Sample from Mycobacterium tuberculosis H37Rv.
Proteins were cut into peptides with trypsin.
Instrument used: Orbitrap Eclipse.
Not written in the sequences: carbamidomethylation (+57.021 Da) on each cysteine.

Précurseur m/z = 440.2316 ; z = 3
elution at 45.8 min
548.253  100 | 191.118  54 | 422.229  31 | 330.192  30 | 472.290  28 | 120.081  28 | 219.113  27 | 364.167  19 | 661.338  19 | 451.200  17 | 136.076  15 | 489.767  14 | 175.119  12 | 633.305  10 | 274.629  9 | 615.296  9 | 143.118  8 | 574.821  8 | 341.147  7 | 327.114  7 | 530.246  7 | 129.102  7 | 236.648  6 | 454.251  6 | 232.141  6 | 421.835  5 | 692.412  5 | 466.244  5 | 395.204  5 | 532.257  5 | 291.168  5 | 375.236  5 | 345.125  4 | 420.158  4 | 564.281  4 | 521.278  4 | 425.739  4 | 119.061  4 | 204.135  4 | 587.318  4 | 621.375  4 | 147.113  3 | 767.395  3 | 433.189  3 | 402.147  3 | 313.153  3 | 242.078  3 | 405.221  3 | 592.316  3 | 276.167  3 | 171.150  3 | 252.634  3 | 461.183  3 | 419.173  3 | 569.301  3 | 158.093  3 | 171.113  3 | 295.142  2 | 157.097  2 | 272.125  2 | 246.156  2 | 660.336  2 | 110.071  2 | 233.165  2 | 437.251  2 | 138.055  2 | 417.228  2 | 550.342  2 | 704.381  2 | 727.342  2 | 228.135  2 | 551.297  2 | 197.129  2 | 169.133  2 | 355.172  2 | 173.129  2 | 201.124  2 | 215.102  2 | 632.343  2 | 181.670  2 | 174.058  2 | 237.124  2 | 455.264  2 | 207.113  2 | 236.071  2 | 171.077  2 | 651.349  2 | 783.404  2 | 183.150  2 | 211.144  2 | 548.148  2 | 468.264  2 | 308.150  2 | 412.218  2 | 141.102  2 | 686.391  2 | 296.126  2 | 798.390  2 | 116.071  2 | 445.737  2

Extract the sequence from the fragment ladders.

Given a precursor m/z of 440.2316 and a charge of 3+, the neutral mass equals 1317.673 Da.

y series, read from the C-terminus, starting from water plus a proton (19.018):
y1 175.119: +156.101 = R
y2 276.167: +101.048 = T
y3 375.236: +99.069 = V
y4 472.290: +97.054 = P
y5 587.318: +115.028 = D
y6 686.391: +99.073 = V
What is left from the last y ion to MH+: 632.29 = an unresolved gap

b ions in order from the N-terminus, measured from a proton (1.007):
b(n) 419.173: +418.166 = an unresolved gap
b(n) 532.257: +113.084 = L/I
b(n) 633.305: +101.048 = T

Combined: <gap 418.166>LTVDPVTR. These steps give only the mass of each gap. Each L may be isoleucine.

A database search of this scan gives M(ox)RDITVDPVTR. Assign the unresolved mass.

- M(ox)RD: calculated 418.163, observed 418.166
The whole peptide comes to 1317.671 Da, against 1317.673 measured.

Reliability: confident, 99%
Interpreted peaks: 175.119 y(1) | 276.167 y(2) | 375.236 y(3) | 472.290 y(4) | 236.648 y(4)^2 | 587.318 y(5) | 686.391 y(6) | 419.173 b(3) | 532.257 b(4) | 633.305 b(5) | 158.093 y(1)-NH3 | 455.264 y(4)-NH3 | 228.135 y(4)-NH3^2 | 569.301 y(5)-H2O | 355.172 b(3)-CH4SO | 402.147 b(3)-NH3 | 615.296 b(5)-H2O | 308.150 b(5)-H2O^2 | 783.404 b(7)-CH4SO | 564.281 b(10)-NH3^2